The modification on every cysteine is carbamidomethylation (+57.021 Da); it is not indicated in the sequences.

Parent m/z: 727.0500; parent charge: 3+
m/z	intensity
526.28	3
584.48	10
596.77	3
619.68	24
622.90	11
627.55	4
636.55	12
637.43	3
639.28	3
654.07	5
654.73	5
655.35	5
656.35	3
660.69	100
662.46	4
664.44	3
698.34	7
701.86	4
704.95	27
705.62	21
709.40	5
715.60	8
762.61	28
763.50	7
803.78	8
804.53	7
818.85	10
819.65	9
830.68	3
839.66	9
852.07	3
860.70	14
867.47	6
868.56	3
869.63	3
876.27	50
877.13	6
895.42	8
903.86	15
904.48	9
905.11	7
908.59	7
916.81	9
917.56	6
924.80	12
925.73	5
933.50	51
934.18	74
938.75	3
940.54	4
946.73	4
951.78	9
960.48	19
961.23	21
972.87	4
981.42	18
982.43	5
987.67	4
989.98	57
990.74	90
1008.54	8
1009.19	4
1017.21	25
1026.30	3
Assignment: SLIDNIDHQRLENEELLK
Estimated probability: 99%
PTMs: none
Intensity explained: 47%
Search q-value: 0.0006
Measured neutral mass: 2178.128 Da
Stretches of unproven order: S1-L2, Q9-R10, L11-E14
Labelled peaks:
987.67  y8
636.55  y10++ +QR
704.95  y11++ +H
762.61  y12++ +D
818.85  y13++ +I
876.27  y14++ +N
584.48  y14+++
933.50  y15++ +D
622.90  y15+++
989.98  y16++ +I
660.69  y16+++
908.59  b8
839.66  b14++
903.86  b15++ +E
960.48  b16++ +L
1017.21  b17++ +L

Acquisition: Species: Oryza sativa. Recorded for this sample: material: undifferentiated cultured cells; extract: tryptic digest. Protein cleavage by trypsin. Data acquired on LTQ Orbitrap. Fragment masses are of low resolution, good to about 0.5 m/z.